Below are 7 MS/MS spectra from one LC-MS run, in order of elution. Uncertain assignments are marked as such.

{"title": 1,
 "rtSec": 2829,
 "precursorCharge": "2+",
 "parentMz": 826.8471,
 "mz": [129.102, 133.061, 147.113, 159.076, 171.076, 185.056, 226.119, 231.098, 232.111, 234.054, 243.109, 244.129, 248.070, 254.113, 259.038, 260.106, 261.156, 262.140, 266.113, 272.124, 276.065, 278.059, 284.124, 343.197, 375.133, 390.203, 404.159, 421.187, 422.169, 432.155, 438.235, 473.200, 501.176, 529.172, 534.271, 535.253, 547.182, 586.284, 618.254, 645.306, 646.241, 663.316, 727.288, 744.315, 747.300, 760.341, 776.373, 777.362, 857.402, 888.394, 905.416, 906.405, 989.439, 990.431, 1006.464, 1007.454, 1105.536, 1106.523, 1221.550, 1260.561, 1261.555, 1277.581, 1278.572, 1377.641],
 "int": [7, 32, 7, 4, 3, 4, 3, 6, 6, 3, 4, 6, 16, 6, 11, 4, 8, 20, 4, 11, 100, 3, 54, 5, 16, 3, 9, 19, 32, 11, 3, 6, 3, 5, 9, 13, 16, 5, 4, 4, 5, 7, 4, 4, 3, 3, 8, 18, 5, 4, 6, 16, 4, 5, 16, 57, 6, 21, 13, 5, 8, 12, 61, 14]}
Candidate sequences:
1) DC[Carbamidomethyl]VGDVTENQ[Deamidated]IC[Carbamidomethyl]NK (prob. 55%)
2) DC[Carbamidomethyl]VGDVTENQIC[Carbamidomethyl]N[Deamidated]K (prob. 30%)
3) DC[Carbamidomethyl]VGDVTEN[Deamidated]QIC[Carbamidomethyl]NK (prob. 10%)
Positional isomers that this scan does not fully resolve.
Identified fragments, assuming the first: y1-H2O = 129.10, y1 = 147.11, int TE = 231.10, int C[Carbamidomethyl]V-CO = 232.11, y2-NH3 = 244.13, a2 = 248.07, int C[Carbamidomethyl]V = 260.11, y2 = 261.16, int VGD = 272.12, b2 = 276.07, b3 = 375.13, y3-NH3 = 404.16, y3 = 421.19, b4 = 432.16, b5-H2O = 529.17, y4 = 534.27, b5 = 547.18, a6 = 618.25, b6 = 646.24, y5 = 663.32, b7 = 747.30, y6-NH3 = 760.34, y6 = 777.36, y7-H2O = 888.39, y7 = 906.41, y8-H2O = 989.44, y8-NH3 = 990.43, y8 = 1007.45, y9 = 1106.52, y10 = 1221.55, y11-H2O = 1260.56, y11-NH3 = 1261.56, y11 = 1278.57, y12 = 1377.64

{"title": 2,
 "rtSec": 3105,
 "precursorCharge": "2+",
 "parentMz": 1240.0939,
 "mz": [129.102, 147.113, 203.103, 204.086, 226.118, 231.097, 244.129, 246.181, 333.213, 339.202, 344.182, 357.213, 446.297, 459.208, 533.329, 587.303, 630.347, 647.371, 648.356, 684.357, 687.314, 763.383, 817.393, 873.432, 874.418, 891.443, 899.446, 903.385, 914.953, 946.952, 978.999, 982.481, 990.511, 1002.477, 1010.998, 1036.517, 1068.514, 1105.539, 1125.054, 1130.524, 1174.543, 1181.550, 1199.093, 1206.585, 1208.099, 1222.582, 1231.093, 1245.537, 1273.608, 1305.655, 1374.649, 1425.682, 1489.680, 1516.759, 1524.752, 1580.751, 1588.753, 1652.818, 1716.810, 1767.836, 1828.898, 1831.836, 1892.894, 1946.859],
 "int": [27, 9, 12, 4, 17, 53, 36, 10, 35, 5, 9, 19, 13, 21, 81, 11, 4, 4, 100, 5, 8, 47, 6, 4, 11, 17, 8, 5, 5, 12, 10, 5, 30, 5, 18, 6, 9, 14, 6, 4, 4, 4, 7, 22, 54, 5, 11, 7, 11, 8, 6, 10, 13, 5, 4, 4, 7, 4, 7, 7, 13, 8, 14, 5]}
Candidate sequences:
1) TEIDKPSQM[Oxidation]QVTDVQDN[Deamidated]SISVK (prob. 99%)
Calculated mass: 2478.1796 Da; Order not shown by the fragments: T1-E2, S7-Q8, M9-Q10
Identified fragments: y1-H2O = 129.10, y1 = 147.11, a2 = 203.10, b2 = 231.10, int DK = 244.13, y2 = 246.18, y3 = 333.21, b3 = 344.18, int IDK = 357.21, y4 = 446.30, b4 = 459.21, y5 = 533.33, b5 = 587.30, y6-H2O = 630.35, y6 = 648.36, b6 = 684.36, int PSQM[Oxidation]QV = 687.31, y7 = 763.38, y8-H2O = 873.43, y8-NH3 = 874.42, y8 = 891.44, b8 = 899.45, y17-CH4SO^2 = 914.95, y17^2 = 946.95, y18-CH4SO^2 = 979.00, b9-CH4SO = 982.48, y9 = 990.51, y18-NH3^2 = 1002.48, y18^2 = 1011.00, y19-CH4SO^2 = 1036.52, y19^2 = 1068.51, y10 = 1105.54, y20^2 = 1125.05, b10 = 1174.54, y11 = 1206.59, prec-CH4SO^2 = 1208.10, prec-H2O^2 = 1231.09, b11 = 1273.61, y12 = 1305.66, b12 = 1374.65, b13-CH4SO = 1425.68, b13 = 1489.68, y14-CH4SO = 1516.76, b14-CH4SO = 1524.75, y14 = 1580.75, b14 = 1588.75, b15-CH4SO = 1652.82, b15 = 1716.81, b16-CH4SO = 1767.84, y17-CH4SO = 1828.90, b16 = 1831.84, y17 = 1892.89, b17 = 1946.86

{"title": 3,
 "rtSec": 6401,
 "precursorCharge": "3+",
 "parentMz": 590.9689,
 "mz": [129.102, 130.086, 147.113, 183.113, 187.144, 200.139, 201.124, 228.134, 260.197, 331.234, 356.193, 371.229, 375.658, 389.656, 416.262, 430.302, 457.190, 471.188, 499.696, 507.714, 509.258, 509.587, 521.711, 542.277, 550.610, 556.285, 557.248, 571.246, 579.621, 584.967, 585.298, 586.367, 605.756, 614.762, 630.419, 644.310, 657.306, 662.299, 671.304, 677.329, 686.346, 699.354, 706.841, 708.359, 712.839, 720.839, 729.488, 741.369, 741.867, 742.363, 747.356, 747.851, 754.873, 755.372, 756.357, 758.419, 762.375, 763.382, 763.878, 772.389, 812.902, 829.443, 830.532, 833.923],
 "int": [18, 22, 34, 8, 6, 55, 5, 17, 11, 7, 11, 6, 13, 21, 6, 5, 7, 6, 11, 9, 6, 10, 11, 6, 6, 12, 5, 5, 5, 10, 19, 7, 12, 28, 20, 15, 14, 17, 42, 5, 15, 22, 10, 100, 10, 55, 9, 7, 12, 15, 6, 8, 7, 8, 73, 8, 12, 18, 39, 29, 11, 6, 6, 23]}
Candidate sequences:
1) NLQPASEYTVSLVAIK with a calcium ion in place of two protons (+37.947 Da) (unlocalised) (prob. 90%)
Identified fragments: y1-H2O = 129.10, y1-NH3 = 130.09, y1 = 147.11, int TV-H2O = 183.11, a2 = 200.14, int TV = 201.12, b2 = 228.13, y2 = 260.20, y3 = 331.23, b3 = 356.19, int SLVA = 371.23, y4 = 430.30, prec-H2O^3 = 584.97, prec-NH3^3 = 585.30, y6 = 630.42, y13-H2O^2 = 699.35, y13^2 = 708.36, y7 = 729.49, y14-H2O^2 = 763.38, y14-NH3^2 = 763.88, y14^2 = 772.39, y8 = 830.53

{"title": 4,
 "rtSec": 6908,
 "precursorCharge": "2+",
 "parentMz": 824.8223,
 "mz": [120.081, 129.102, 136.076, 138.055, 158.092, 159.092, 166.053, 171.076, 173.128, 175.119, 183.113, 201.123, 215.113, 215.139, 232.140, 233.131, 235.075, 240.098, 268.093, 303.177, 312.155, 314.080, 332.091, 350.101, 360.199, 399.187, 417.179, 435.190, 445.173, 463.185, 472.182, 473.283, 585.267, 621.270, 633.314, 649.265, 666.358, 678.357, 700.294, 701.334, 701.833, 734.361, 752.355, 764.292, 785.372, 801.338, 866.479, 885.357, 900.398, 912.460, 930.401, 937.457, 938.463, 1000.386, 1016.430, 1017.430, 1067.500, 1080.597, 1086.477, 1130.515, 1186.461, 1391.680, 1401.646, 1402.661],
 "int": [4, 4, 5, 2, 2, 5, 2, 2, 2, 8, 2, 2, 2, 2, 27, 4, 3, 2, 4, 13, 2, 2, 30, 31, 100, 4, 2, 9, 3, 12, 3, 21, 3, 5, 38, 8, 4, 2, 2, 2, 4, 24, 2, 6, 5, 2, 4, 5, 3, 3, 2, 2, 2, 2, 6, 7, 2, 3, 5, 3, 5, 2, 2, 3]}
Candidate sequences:
1) DSM[Oxidation]IWDC[Trioxidation]TC[Carbamidomethyl]IGAGR (prob. 90%)
Calculated mass: 1647.6327 Da; Order not shown by the fragments: D1-M3
Identified fragments: y1-NH3 = 158.09, W immonium = 159.09, y1 = 175.12, y2-NH3 = 215.11, y2 = 232.14, int SM[Oxidation] = 235.08, y3 = 303.18, b3-H2O = 332.09, b3 = 350.10, y4 = 360.20, b4-CH4SO = 399.19, a4 = 435.19, b4-H2O = 445.17, b4 = 463.19, y5 = 473.28, b5-CH4SO = 585.27, a5 = 621.27, y6 = 633.31, b5 = 649.27, b6-CH4SO = 700.29, y7 = 734.36, b6 = 764.29, y8 = 885.36, y9 = 1000.39, y10 = 1186.46

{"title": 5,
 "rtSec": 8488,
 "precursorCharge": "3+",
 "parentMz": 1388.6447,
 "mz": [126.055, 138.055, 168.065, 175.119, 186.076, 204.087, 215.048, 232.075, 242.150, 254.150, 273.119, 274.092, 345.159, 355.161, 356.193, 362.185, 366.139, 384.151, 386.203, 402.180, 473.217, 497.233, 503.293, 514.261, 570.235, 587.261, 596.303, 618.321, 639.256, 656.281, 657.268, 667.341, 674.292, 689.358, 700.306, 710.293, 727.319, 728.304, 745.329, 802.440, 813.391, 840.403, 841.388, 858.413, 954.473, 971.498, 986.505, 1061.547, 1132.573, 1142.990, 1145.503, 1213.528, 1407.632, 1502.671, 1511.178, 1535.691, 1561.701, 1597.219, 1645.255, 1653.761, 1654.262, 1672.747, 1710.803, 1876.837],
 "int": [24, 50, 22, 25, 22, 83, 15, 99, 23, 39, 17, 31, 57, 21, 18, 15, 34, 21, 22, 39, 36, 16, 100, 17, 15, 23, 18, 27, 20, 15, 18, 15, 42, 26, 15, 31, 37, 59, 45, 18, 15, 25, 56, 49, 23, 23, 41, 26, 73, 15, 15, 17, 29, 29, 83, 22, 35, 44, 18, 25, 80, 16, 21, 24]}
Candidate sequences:
1) AC[Carbamidomethyl]LQNSAIIATPEQLQAAYEDGFHQC[Carbamidomethyl]DAGW[Oxidation]LADQTVR (prob. 75%)
Identified fragments: y1 = 175.12, b2 = 232.08, int LQ = 242.15, int NSA = 273.12, b3 = 345.16, int PEQ = 355.16, int LQN = 356.19, int NSAI = 386.20, int C[Carbamidomethyl]LQ = 402.18, b4 = 473.22, y4 = 503.29, b5-NH3 = 570.24, b5 = 587.26, int PEQLQ = 596.30, y5 = 618.32, b6-H2O = 656.28, b6-NH3 = 657.27, int PEQLQA = 667.34, b6 = 674.29, y6 = 689.36, b7-H2O = 727.32, b7-NH3 = 728.30, b7 = 745.33, y7 = 802.44, b8-H2O = 840.40, b8-NH3 = 841.39, b8 = 858.41, b9-NH3 = 954.47, b9 = 971.50, y8-H2O = 986.51, y10 = 1132.57, y21^2 = 1213.53, y12 = 1407.63, y26-NH3^2 = 1502.67, y26^2 = 1511.18, y13 = 1535.69, y27^2 = 1561.70, y28^2 = 1597.22, y29-NH3^2 = 1645.26, y29^2 = 1653.76, y29^2 isotope = 1654.26, y14 = 1672.75, y16 = 1876.84

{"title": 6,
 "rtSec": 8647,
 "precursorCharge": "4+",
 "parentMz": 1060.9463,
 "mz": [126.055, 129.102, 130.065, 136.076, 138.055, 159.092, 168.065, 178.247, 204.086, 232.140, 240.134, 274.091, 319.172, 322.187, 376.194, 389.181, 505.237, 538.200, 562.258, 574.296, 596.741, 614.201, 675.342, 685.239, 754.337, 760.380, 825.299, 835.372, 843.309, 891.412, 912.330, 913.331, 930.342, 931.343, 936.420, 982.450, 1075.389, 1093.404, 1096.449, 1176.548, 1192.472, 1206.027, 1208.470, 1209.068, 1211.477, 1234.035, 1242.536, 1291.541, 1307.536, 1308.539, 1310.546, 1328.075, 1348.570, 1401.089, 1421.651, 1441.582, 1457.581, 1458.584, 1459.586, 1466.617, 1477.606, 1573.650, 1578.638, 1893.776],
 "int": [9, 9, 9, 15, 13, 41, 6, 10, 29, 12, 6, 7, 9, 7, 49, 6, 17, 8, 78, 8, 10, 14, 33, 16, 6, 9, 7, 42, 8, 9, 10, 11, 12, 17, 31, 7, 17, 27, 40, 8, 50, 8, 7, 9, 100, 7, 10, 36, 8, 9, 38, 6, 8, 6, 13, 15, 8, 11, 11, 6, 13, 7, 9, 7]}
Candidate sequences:
1) C[Pyro-carbamidomethyl]FDHAAGTSYVVGETWEKPYQGWM[Oxidation]MVDC[Carbamidomethyl]TC[Carbamidomethyl]LGEGSGR (prob. 40%)
2) C[Pyro-carbamidomethyl]FDHAAGTSYVVGETWEKPYQGWMM[Oxidation]VDC[Carbamidomethyl]TC[Carbamidomethyl]LGEGSGR (prob. 15%)
3) C[Pyro-carbamidomethyl]FDHAAGTSYVVGETWEKPYQGW[Oxidation]MMVDC[Carbamidomethyl]TC[Carbamidomethyl]LGEGSGR (prob. 10%)
Positional isomers that this scan does not fully resolve.
Identified fragments, assuming the first: Y immonium = 136.08, W immonium = 159.09, y2 = 232.14, y3 = 319.17, y4 = 376.19, int PYQ = 389.18, y5 = 505.24, b10-H2O^2 = 538.20, y6 = 562.26, b11^2 = 596.74, b5 = 614.20, y7 = 675.34, b6 = 685.24, b8-H2O = 825.30, y8 = 835.37, b8 = 843.31, b9-H2O = 912.33, b9-H2O isotope = 913.33, b9 = 930.34, y9 = 936.42, b10-H2O = 1075.39, b10 = 1093.40, y10 = 1096.45, b11 = 1192.47, y11 = 1211.48, b22^2 = 1234.04, b12 = 1291.54, y12 = 1310.55, b13 = 1348.57, y13 = 1441.58, b14-H2O = 1459.59, y25-H2O^2 = 1466.62, b14 = 1477.61, b17 = 1893.78

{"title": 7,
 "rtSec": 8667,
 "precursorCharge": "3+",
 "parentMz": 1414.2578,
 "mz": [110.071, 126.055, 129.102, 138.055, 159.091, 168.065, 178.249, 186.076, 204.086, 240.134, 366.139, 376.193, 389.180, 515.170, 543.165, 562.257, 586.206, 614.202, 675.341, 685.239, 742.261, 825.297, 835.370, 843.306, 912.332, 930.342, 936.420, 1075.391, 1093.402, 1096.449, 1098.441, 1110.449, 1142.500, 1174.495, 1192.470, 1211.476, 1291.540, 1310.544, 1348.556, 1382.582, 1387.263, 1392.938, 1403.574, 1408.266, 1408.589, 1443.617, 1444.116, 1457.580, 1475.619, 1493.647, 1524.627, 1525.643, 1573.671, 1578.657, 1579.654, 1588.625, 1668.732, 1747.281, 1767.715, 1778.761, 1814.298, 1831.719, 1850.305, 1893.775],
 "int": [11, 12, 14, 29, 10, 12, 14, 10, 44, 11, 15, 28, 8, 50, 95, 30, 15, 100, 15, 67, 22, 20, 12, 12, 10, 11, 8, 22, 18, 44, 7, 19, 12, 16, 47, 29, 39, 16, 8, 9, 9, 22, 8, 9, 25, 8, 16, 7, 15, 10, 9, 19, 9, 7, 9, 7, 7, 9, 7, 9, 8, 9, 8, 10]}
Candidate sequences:
1) C[Pyro-carbamidomethyl]FDHAAGTSYVVGETWEKPYQGWMM[Oxidation]VDC[Carbamidomethyl]TC[Carbamidomethyl]LGEGSGR (prob. 65%)
2) C[Pyro-carbamidomethyl]FDHAAGTSYVVGETWEKPYQGWM[Oxidation]MVDC[Carbamidomethyl]TC[Carbamidomethyl]LGEGSGR (prob. 5%)
Positional isomers that this scan does not fully resolve.
Identified fragments, assuming the first: H immonium = 110.07, W immonium = 159.09, y4 = 376.19, int PYQ = 389.18, a4 = 515.17, b4 = 543.17, y6 = 562.26, a5 = 586.21, b5 = 614.20, y7 = 675.34, b6 = 685.24, b7 = 742.26, b8-H2O = 825.30, y8 = 835.37, b8 = 843.31, b9-H2O = 912.33, b9 = 930.34, y9 = 936.42, b10-H2O = 1075.39, b10 = 1093.40, y10 = 1096.45, y19^2 = 1110.45, y20-CH4SO^2 = 1142.50, y20^2 = 1174.50, b11 = 1192.47, y11 = 1211.48, b12 = 1291.54, y12 = 1310.54, b13 = 1348.56, y23^2 = 1382.58, prec-NH3^3 = 1408.59, y25-CH4SO^2 = 1443.62, y25-CH4SO^2 isotope = 1444.12, y13 = 1457.58, y25^2 = 1475.62, y14-CH4SO = 1524.63, b15 = 1578.66, b15 isotope = 1579.65, y14 = 1588.63, y16-CH4SO = 1767.72, y31^2 = 1778.76, y32^2 = 1814.30, y16 = 1831.72, b17 = 1893.78

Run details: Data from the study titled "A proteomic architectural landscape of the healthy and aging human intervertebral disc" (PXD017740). The sample material stems from Homo sapiens. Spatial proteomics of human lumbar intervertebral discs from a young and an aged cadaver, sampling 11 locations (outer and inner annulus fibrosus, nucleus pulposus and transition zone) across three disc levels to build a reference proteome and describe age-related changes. Recorded for this sample: material: intervertebral disc; extract: 4M guanidine hydrochloride extract, tryptic peptides; fraction: high pH reversed-phase fraction 2. The peptides come from proteins digested with trypsin. The measurements used Orbitrap Fusion Lumos as the mass spectrometer and HCD for fragmentation.